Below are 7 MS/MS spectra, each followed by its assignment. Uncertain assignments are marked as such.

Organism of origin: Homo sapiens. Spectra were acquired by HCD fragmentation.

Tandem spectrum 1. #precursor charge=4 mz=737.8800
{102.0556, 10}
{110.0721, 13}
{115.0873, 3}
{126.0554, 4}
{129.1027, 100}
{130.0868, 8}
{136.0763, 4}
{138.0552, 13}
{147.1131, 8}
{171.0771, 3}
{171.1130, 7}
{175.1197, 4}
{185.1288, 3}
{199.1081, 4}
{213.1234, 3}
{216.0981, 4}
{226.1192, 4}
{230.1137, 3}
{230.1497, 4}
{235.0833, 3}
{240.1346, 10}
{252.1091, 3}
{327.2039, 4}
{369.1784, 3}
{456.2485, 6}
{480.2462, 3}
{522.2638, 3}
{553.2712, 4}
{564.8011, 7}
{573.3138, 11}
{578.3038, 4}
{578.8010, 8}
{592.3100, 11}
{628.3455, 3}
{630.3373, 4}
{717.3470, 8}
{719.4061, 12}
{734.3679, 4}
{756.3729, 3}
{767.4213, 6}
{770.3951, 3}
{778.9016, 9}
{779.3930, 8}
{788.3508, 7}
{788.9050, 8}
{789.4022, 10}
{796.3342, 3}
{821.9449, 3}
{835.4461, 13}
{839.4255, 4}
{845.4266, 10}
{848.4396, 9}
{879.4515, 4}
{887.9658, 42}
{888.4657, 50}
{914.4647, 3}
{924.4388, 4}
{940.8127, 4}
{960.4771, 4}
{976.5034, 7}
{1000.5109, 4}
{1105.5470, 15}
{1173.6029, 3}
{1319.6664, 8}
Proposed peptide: KTETQEKN[+0.9840]TLPTKETIEQEKRSEIS
ID confidence: tentative
Other candidates: KTETQEKNTLPTKETIEQEKRSEIS isolated at M+1 [speculative]
Protein: Thymosin beta-10 (TMSB10, P63313) | Position in protein: 20-44
What each peak is (top candidate):
{102.0556, 10} [E immonium]
{110.0721, 13} [?]
{115.0873, 3} [?]
{126.0554, 4} [?]
{129.1027, 100} [?]
{130.0868, 8} [?]
{136.0763, 4} [?]
{138.0552, 13} [?]
{147.1131, 8} [?]
{171.0771, 3} [?]
{171.1130, 7} [?]
{175.1197, 4} [?]
{185.1288, 3} [?]
{199.1081, 4} [?]
{213.1234, 3} [b2-NH3]
{216.0981, 4} [?]
{226.1192, 4} [?]
{230.1137, 3} [?]
{230.1497, 4} [b2]
{235.0833, 3} [?]
{240.1346, 10} [?]
{252.1091, 3} [?]
{327.2039, 4} [PTK internal]
{369.1784, 3} [?]
{456.2485, 6} [?]
{480.2462, 3} [y8-NH3++]
{522.2638, 3} [b9-H2O++]
{553.2712, 4} [y9++]
{564.8011, 7} [?]
{573.3138, 11} [?]
{578.3038, 4} [?]
{578.8010, 8} [b10-H2O++]
{592.3100, 11} [y15+++]
{628.3455, 3} [?]
{630.3373, 4} [?]
{717.3470, 8} [b6]
{719.4061, 12} [y6]
{734.3679, 4} [?]
{756.3729, 3} [?]
{767.4213, 6} [?]
{770.3951, 3} [?]
{778.9016, 9} [?]
{779.3930, 8} [?]
{788.3508, 7} [?]
{788.9050, 8} [y13++]
{789.4022, 10} [y13++ iso1]
{796.3342, 3} [?]
{821.9449, 3} [?]
{835.4461, 13} [?]
{839.4255, 4} [y14++]
{845.4266, 10} [b7]
{848.4396, 9} [y7]
{879.4515, 4} [y15-NH3++]
{887.9658, 42} [y15++]
{888.4657, 50} [y15++ iso1]
{914.4647, 3} [?]
{924.4388, 4} [?]
{940.8127, 4} [y24+++]
{960.4771, 4} [b8]
{976.5034, 7} [y8]
{1000.5109, 4} [?]
{1105.5470, 15} [y9]
{1173.6029, 3} [?]
{1319.6664, 8} [y11]

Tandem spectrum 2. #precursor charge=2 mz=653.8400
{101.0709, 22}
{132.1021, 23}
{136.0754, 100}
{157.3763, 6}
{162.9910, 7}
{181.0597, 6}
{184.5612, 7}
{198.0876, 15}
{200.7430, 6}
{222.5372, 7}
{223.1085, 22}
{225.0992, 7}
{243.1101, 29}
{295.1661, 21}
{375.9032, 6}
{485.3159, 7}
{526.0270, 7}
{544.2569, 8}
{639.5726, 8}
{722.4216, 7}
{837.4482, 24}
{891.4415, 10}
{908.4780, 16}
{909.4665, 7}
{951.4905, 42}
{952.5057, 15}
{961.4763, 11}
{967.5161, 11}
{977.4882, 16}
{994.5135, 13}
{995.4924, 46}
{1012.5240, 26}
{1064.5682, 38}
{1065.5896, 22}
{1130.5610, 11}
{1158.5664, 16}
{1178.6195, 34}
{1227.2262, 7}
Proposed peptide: QNLNDRLASYL
ID confidence: firm
Elemental formula: C56H91N17O19
What each peak is:
{101.0709, 22} [a1]
{132.1021, 23} [y1]
{136.0754, 100} [Y immonium]
{157.3763, 6} [?]
{162.9910, 7} [?]
{181.0597, 6} [?]
{184.5612, 7} [?]
{198.0876, 15} [?]
{200.7430, 6} [?]
{222.5372, 7} [?]
{223.1085, 22} [?]
{225.0992, 7} [b2-H2O]
{243.1101, 29} [b2]
{295.1661, 21} [y2]
{375.9032, 6} [?]
{485.3159, 7} [?]
{526.0270, 7} [?]
{544.2569, 8} [?]
{639.5726, 8} [?]
{722.4216, 7} [y6]
{837.4482, 24} [y7]
{891.4415, 10} [?]
{908.4780, 16} [?]
{909.4665, 7} [?]
{951.4905, 42} [y8]
{952.5057, 15} [?]
{961.4763, 11} [?]
{967.5161, 11} [?]
{977.4882, 16} [?]
{994.5135, 13} [b9-H2O]
{995.4924, 46} [b9-NH3]
{1012.5240, 26} [b9]
{1064.5682, 38} [y9]
{1065.5896, 22} [?]
{1130.5610, 11} [?]
{1158.5664, 16} [b10-NH3]
{1178.6195, 34} [y10]
{1227.2262, 7} [?]

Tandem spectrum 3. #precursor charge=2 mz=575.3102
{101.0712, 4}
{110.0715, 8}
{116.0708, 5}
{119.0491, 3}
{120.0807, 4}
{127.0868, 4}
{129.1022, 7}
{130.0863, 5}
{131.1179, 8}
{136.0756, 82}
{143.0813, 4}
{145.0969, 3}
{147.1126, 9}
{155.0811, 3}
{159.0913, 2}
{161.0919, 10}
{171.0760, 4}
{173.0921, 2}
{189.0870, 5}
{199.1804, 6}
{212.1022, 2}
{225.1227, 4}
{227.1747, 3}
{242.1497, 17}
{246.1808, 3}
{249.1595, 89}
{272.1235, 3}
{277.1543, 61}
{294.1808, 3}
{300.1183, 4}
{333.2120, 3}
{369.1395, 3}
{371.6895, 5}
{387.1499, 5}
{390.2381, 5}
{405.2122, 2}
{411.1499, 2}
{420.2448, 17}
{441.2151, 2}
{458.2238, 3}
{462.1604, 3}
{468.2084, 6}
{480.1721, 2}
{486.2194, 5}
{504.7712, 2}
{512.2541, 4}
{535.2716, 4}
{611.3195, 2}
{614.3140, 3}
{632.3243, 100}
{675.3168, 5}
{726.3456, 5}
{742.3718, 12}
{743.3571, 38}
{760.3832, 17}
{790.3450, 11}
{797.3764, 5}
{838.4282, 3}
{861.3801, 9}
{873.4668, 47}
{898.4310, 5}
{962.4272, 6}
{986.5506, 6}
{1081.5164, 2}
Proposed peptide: YLIQPDSSVK
ID confidence: firm
Elemental formula: C52H84N12O17 | Protein: Fibrinogen beta chain (FGB, P02675) | Position in protein: 255-264
What each peak is:
{101.0712, 4} [Q immonium]
{110.0715, 8} [?]
{116.0708, 5} [?]
{119.0491, 3} [?]
{120.0807, 4} [?]
{127.0868, 4} [?]
{129.1022, 7} [y1-H2O]
{130.0863, 5} [y1-NH3]
{131.1179, 8} [?]
{136.0756, 82} [Y immonium]
{143.0813, 4} [?]
{145.0969, 3} [?]
{147.1126, 9} [y1]
{155.0811, 3} [?]
{159.0913, 2} [?]
{161.0919, 10} [?]
{171.0760, 4} [?]
{173.0921, 2} [?]
{189.0870, 5} [?]
{199.1804, 6} [LI-CO internal]
{212.1022, 2} [?]
{225.1227, 4} [?]
{227.1747, 3} [LI internal]
{242.1497, 17} [IQ internal]
{246.1808, 3} [y2]
{249.1595, 89} [a2]
{272.1235, 3} [?]
{277.1543, 61} [b2]
{294.1808, 3} [?]
{300.1183, 4} [PDS internal]
{333.2120, 3} [y3]
{369.1395, 3} [?]
{371.6895, 5} [y7-H2O++]
{387.1499, 5} [PDSS internal]
{390.2381, 5} [b3]
{405.2122, 2} [?]
{411.1499, 2} [?]
{420.2448, 17} [y4]
{441.2151, 2} [?]
{458.2238, 3} [?]
{462.1604, 3} [?]
{468.2084, 6} [?]
{480.1721, 2} [?]
{486.2194, 5} [PDSSV internal]
{504.7712, 2} [?]
{512.2541, 4} [?]
{535.2716, 4} [y5]
{611.3195, 2} [?]
{614.3140, 3} [y6-H2O]
{632.3243, 100} [y6]
{675.3168, 5} [?]
{726.3456, 5} [?]
{742.3718, 12} [y7-H2O]
{743.3571, 38} [y7-NH3]
{760.3832, 17} [y7]
{790.3450, 11} [?]
{797.3764, 5} [?]
{838.4282, 3} [?]
{861.3801, 9} [?]
{873.4668, 47} [y8]
{898.4310, 5} [?]
{962.4272, 6} [?]
{986.5506, 6} [y9]
{1081.5164, 2} [?]

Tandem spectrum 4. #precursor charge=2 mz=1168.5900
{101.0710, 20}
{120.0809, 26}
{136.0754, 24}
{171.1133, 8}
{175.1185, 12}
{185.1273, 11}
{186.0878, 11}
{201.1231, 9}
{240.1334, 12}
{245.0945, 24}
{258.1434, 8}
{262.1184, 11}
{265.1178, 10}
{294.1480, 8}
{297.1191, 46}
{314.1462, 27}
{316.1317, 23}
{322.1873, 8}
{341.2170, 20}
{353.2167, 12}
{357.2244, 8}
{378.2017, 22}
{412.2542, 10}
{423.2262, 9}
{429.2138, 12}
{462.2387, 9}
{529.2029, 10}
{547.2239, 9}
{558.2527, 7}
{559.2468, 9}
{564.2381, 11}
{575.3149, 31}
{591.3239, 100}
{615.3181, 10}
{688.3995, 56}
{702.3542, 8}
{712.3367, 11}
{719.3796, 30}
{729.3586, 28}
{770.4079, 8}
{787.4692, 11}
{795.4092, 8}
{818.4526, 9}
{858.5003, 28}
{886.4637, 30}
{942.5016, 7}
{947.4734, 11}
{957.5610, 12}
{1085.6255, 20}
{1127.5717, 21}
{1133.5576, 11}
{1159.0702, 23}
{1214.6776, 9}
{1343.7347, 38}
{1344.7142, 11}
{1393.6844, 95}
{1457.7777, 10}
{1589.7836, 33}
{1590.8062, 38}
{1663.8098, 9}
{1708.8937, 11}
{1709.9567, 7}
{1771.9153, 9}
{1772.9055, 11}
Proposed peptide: GISLFNNPVPYWEVQPATFR isolated at M+1
ID confidence: fair
Other candidates: GISLFN[+0.9840]NPVPYWEVQPATFR [speculative]; GISLFNN[+0.9840]PVPYWEVQPATFR [speculative]
Protein: Biglycan (BGN, P21810) | Position in protein: 334-353
What each peak is (top candidate):
{101.0710, 20} [Q immonium]
{120.0809, 26} [F immonium]
{136.0754, 24} [Y immonium]
{171.1133, 8} [b2]
{175.1185, 12} [y1]
{185.1273, 11} [?]
{186.0878, 11} [?]
{201.1231, 9} [?]
{240.1334, 12} [b3-H2O]
{245.0945, 24} [?]
{258.1434, 8} [b3]
{262.1184, 11} [?]
{265.1178, 10} [?]
{294.1480, 8} [?]
{297.1191, 46} [?]
{314.1462, 27} [?]
{316.1317, 23} [?]
{322.1873, 8} [y2]
{341.2170, 20} [?]
{353.2167, 12} [b4-H2O]
{357.2244, 8} [?]
{378.2017, 22} [?]
{412.2542, 10} [?]
{423.2262, 9} [?]
{429.2138, 12} [?]
{462.2387, 9} [?]
{529.2029, 10} [?]
{547.2239, 9} [?]
{558.2527, 7} [?]
{559.2468, 9} [?]
{564.2381, 11} [?]
{575.3149, 31} [?]
{591.3239, 100} [y5]
{615.3181, 10} [b6-NH3]
{688.3995, 56} [?]
{702.3542, 8} [y6-NH3]
{712.3367, 11} [?]
{719.3796, 30} [y6]
{729.3586, 28} [b7-NH3]
{770.4079, 8} [?]
{787.4692, 11} [?]
{795.4092, 8} [y13++]
{818.4526, 9} [y7]
{858.5003, 28} [?]
{886.4637, 30} [?]
{942.5016, 7} [b9]
{947.4734, 11} [?]
{957.5610, 12} [?]
{1085.6255, 20} [?]
{1127.5717, 21} [?]
{1133.5576, 11} [y9]
{1159.0702, 23} [parent-H2O++]
{1214.6776, 9} [?]
{1343.7347, 38} [?]
{1344.7142, 11} [?]
{1393.6844, 95} [y11]
{1457.7777, 10} [?]
{1589.7836, 33} [y13]
{1590.8062, 38} [?]
{1663.8098, 9} [?]
{1708.8937, 11} [?]
{1709.9567, 7} [?]
{1771.9153, 9} [?]
{1772.9055, 11} [?]

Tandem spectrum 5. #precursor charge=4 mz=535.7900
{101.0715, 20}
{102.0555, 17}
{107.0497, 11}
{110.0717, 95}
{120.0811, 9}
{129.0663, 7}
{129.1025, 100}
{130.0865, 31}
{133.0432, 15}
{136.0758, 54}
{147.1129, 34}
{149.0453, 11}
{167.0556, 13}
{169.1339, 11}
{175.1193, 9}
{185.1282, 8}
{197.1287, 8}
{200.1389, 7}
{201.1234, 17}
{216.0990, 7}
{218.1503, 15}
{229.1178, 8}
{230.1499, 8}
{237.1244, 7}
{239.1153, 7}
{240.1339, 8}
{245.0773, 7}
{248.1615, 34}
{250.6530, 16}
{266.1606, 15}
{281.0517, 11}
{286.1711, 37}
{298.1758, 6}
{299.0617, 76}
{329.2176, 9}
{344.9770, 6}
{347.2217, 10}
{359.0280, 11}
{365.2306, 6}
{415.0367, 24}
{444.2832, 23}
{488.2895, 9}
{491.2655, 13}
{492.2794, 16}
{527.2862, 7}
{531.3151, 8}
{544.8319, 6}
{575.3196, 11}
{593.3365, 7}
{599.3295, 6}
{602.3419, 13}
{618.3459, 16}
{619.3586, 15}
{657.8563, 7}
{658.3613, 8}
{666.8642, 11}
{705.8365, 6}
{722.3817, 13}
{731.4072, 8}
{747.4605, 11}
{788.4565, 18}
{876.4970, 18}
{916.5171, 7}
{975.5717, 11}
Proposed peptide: KVTYTSQEDLVEKKC[+57.0215]LAK
ID confidence: firm
Elemental formula: C93H158N24O31S | Protein: Complement factor I (CFI, P05156) | Position in protein: 19-36
What each peak is:
{101.0715, 20} [Q immonium]
{102.0555, 17} [E immonium]
{107.0497, 11} [?]
{110.0717, 95} [?]
{120.0811, 9} [?]
{129.0663, 7} [?]
{129.1025, 100} [y1-H2O]
{130.0865, 31} [y1-NH3]
{133.0432, 15} [C(cam) immonium]
{136.0758, 54} [Y immonium]
{147.1129, 34} [y1]
{149.0453, 11} [?]
{167.0556, 13} [?]
{169.1339, 11} [?]
{175.1193, 9} [?]
{185.1282, 8} [?]
{197.1287, 8} [?]
{200.1389, 7} [y2-H2O]
{201.1234, 17} [y2-NH3]
{216.0990, 7} [?]
{218.1503, 15} [y2]
{229.1178, 8} [?]
{230.1499, 8} [?]
{237.1244, 7} [?]
{239.1153, 7} [?]
{240.1339, 8} [?]
{245.0773, 7} [?]
{248.1615, 34} [?]
{250.6530, 16} [?]
{266.1606, 15} [?]
{281.0517, 11} [?]
{286.1711, 37} [?]
{298.1758, 6} [?]
{299.0617, 76} [?]
{329.2176, 9} [b3]
{344.9770, 6} [?]
{347.2217, 10} [?]
{359.0280, 11} [?]
{365.2306, 6} [?]
{415.0367, 24} [?]
{444.2832, 23} [?]
{488.2895, 9} [y8++]
{491.2655, 13} [y4]
{492.2794, 16} [b4]
{527.2862, 7} [?]
{531.3151, 8} [?]
{544.8319, 6} [y9++]
{575.3196, 11} [b5-H2O]
{593.3365, 7} [b5]
{599.3295, 6} [?]
{602.3419, 13} [y10++]
{618.3459, 16} [?]
{619.3586, 15} [y5]
{657.8563, 7} [y11-H2O++]
{658.3613, 8} [y11-NH3++]
{666.8642, 11} [y11++]
{705.8365, 6} [?]
{722.3817, 13} [y12-NH3++]
{731.4072, 8} [?]
{747.4605, 11} [y6]
{788.4565, 18} [?]
{876.4970, 18} [y7]
{916.5171, 7} [?]
{975.5717, 11} [y8]

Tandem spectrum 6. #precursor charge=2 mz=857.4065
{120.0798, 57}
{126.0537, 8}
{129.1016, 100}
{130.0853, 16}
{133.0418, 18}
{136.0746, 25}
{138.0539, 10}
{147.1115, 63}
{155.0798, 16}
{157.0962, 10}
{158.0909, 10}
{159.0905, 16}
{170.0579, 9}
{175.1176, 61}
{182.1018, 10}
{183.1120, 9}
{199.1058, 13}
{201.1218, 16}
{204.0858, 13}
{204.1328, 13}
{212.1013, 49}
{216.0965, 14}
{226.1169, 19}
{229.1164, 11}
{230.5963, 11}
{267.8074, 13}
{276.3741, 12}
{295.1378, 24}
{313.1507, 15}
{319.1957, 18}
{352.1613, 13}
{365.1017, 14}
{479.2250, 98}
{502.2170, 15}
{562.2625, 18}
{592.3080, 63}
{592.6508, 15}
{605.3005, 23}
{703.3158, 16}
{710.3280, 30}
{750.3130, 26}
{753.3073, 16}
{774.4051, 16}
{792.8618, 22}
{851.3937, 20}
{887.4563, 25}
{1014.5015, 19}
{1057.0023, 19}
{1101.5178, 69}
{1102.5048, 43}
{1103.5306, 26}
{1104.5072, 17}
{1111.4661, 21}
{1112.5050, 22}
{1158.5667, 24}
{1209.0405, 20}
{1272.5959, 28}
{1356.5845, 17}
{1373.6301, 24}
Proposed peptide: AGPNTNGSQFFIC[+57.0215]TAK isolated at M+1
ID confidence: good
Elemental formula: C74H113N21O24S
What each peak is:
{120.0798, 57} [F immonium]
{126.0537, 8} [?]
{129.1016, 100} [y1-H2O]
{130.0853, 16} [y1-NH3]
{133.0418, 18} [C(cam) immonium]
{136.0746, 25} [?]
{138.0539, 10} [?]
{147.1115, 63} [y1]
{155.0798, 16} [?]
{157.0962, 10} [?]
{158.0909, 10} [?]
{159.0905, 16} [?]
{170.0579, 9} [?]
{175.1176, 61} [?]
{182.1018, 10} [?]
{183.1120, 9} [?]
{199.1058, 13} [?]
{201.1218, 16} [y2-NH3]
{204.0858, 13} [?]
{204.1328, 13} [?]
{212.1013, 49} [?]
{216.0965, 14} [?]
{226.1169, 19} [b3]
{229.1164, 11} [?]
{230.5963, 11} [?]
{267.8074, 13} [?]
{276.3741, 12} [?]
{295.1378, 24} [PNT-H2O internal]
{313.1507, 15} [PNT internal]
{319.1957, 18} [y3]
{352.1613, 13} [?]
{365.1017, 14} [?]
{479.2250, 98} [y4]
{502.2170, 15} [?]
{562.2625, 18} [?]
{592.3080, 63} [y5]
{592.6508, 15} [?]
{605.3005, 23} [?]
{703.3158, 16} [?]
{710.3280, 30} [?]
{750.3130, 26} [?]
{753.3073, 16} [?]
{774.4051, 16} [?]
{792.8618, 22} [?]
{851.3937, 20} [?]
{887.4563, 25} [?]
{1014.5015, 19} [y8]
{1057.0023, 19} [?]
{1101.5178, 69} [?]
{1102.5048, 43} [?]
{1103.5306, 26} [?]
{1104.5072, 17} [?]
{1111.4661, 21} [?]
{1112.5050, 22} [?]
{1158.5667, 24} [?]
{1209.0405, 20} [?]
{1272.5959, 28} [y11]
{1356.5845, 17} [?]
{1373.6301, 24} [y12]

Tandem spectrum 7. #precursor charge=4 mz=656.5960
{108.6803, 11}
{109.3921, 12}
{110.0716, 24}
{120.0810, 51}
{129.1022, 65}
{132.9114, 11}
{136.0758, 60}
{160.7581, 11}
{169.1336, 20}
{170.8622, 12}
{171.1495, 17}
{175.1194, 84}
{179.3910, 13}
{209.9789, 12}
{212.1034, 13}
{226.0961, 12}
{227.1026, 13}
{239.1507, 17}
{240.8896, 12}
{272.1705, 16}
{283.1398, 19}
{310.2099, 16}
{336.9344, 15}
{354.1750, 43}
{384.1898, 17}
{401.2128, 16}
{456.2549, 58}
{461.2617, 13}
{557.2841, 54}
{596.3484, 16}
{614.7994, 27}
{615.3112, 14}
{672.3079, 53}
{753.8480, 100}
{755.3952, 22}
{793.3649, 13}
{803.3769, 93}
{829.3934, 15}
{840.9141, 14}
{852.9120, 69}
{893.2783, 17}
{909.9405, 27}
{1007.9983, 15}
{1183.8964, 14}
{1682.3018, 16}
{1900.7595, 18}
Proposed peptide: QKPGQAPVLVVYDDSDRPSGIPER
ID confidence: good
Elemental formula: C114H183N33O38 | Protein: Immunoglobulin lambda variable 3-21 (IGLV3-21, P80748) | Position in protein: 56-79
What each peak is:
{108.6803, 11} [?]
{109.3921, 12} [?]
{110.0716, 24} [?]
{120.0810, 51} [b2-H2O++]
{129.1022, 65} [?]
{132.9114, 11} [?]
{136.0758, 60} [Y immonium]
{160.7581, 11} [?]
{169.1336, 20} [?]
{170.8622, 12} [?]
{171.1495, 17} [?]
{175.1194, 84} [y1]
{179.3910, 13} [?]
{209.9789, 12} [?]
{212.1034, 13} [?]
{226.0961, 12} [?]
{227.1026, 13} [PE internal]
{239.1507, 17} [b2-H2O]
{240.8896, 12} [?]
{272.1705, 16} [?]
{283.1398, 19} [PGQ internal]
{310.2099, 16} [PVL internal]
{336.9344, 15} [?]
{354.1750, 43} [PGQA internal]
{384.1898, 17} [y3-NH3]
{401.2128, 16} [y3]
{456.2549, 58} [y8++]
{461.2617, 13} [?]
{557.2841, 54} [y10++]
{596.3484, 16} [?]
{614.7994, 27} [y11++]
{615.3112, 14} [?]
{672.3079, 53} [y12++]
{753.8480, 100} [y13++]
{755.3952, 22} [y7]
{793.3649, 13} [?]
{803.3769, 93} [y14++]
{829.3934, 15} [?]
{840.9141, 14} [?]
{852.9120, 69} [y15++]
{893.2783, 17} [?]
{909.9405, 27} [?]
{1007.9983, 15} [?]
{1183.8964, 14} [?]
{1682.3018, 16} [?]
{1900.7595, 18} [?]